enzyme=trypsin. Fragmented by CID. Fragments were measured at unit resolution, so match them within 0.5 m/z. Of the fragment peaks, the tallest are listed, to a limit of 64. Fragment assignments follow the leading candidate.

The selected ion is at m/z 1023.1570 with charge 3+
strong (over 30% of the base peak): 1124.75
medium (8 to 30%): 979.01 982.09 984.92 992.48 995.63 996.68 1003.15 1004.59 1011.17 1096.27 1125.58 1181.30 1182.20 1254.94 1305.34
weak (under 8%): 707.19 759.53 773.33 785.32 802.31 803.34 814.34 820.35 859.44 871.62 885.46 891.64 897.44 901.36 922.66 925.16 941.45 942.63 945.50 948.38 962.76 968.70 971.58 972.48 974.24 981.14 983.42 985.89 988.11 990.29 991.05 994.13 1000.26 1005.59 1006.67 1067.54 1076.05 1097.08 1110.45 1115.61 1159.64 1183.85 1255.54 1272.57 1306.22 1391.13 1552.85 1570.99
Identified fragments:
820.35: b_8
859.44: b_9-H2O
945.50: y_15^2+
1003.15: y_16^2+
1067.54: y_17^2+
1096.27: y_18^2+
1124.75: y_19^2+
1181.30: y_20^2+
1254.94: y_21^2+
1305.34: y_22^2+
1391.13: y_24^2+
Peptide matches:
1. ATNGDTFLGGEDFDNTLLEYLVSEYKR [fairly high, 90%]
Modified residues: none; Formula: C136H203N33O48; Share of listed intensity explained: 41%; Order not shown by the fragments: A1-N3, G4-D5, F13-R27